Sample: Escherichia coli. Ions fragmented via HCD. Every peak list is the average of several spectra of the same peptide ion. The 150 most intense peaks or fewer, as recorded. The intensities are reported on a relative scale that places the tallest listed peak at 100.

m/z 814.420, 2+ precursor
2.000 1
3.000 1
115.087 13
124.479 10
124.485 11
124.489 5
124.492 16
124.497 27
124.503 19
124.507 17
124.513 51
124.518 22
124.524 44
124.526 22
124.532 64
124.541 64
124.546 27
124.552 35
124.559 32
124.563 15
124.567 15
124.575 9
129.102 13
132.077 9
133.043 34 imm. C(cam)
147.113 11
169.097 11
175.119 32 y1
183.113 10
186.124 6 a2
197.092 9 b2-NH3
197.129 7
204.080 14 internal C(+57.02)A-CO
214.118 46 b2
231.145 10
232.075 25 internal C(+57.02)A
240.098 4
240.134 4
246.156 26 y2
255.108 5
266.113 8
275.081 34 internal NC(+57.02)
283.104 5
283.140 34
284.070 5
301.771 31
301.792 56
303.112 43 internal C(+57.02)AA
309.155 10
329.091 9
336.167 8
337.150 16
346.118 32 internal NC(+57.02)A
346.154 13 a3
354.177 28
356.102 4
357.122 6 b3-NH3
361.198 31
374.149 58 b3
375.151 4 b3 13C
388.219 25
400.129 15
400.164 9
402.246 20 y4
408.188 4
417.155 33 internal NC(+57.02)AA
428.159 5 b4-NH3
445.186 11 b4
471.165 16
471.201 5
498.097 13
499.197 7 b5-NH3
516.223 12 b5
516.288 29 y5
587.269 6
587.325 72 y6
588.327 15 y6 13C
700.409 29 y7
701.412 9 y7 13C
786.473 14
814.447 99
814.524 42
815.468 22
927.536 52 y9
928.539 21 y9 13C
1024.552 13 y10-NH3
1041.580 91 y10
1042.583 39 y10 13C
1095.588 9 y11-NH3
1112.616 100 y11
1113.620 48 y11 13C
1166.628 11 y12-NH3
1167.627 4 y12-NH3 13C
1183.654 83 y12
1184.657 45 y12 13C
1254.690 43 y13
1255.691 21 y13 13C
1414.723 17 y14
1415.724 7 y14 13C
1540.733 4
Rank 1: VNC(+57.02)AAANLNIANGVAR
Match probability: 99%
Mods: carbamidomethylation on C3
Formula: C66H114N24O22S
Explained intensity: 52%
Cleavages seen: 12 of 15
Protein: AsmA family protein YhjG (yhjG, P37645)
Position in protein: 564-579
Order not fixed by the main ion series: V1-N2, L8-N9, G13-V14